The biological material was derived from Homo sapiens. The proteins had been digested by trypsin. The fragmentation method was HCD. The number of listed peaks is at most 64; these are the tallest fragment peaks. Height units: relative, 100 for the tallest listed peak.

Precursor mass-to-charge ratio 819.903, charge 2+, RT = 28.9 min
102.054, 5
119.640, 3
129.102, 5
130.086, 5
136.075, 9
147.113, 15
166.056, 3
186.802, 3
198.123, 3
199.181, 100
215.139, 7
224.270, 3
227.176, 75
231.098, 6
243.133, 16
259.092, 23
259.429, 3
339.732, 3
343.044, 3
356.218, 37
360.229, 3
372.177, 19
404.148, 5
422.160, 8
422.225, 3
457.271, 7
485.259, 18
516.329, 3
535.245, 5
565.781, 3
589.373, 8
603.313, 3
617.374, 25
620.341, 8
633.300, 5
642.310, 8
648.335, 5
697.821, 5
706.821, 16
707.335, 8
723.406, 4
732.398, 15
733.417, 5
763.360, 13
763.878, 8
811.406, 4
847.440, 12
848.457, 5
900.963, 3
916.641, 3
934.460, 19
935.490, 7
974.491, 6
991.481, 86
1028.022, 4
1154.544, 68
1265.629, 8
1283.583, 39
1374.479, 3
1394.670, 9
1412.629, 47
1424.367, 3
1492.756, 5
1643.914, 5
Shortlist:
1. LLEEYGSDDTRNVK (99%)
Formula: C69H111N19O27
Theoretical neutral mass: 1637.7897 Da
Taxon: Homo sapiens
Interpreted peaks: a2 (199.18); y9 (991.48); b2 (227.18); y10 (1154.54); y12 (1412.63); y11 (1283.58); b3 (356.22); y5 (617.37); int(EE) (259.09); int(LEE) (372.18); y8 (934.46); b4 (485.26); int(LE) (243.13); y12(2+) (706.82); y6 (732.40); y1 (147.11); y13(2+) (763.36); imm. Y (136.08); int(LE-CO) (215.14); int(EE-CO) (231.10); imm. E (102.05); y12-H2O(2+) (697.82); y1-NH3 (130.09); y1-H2O (129.10); y11-H2O(2+) (633.30); y3 (360.23); y4 (516.33)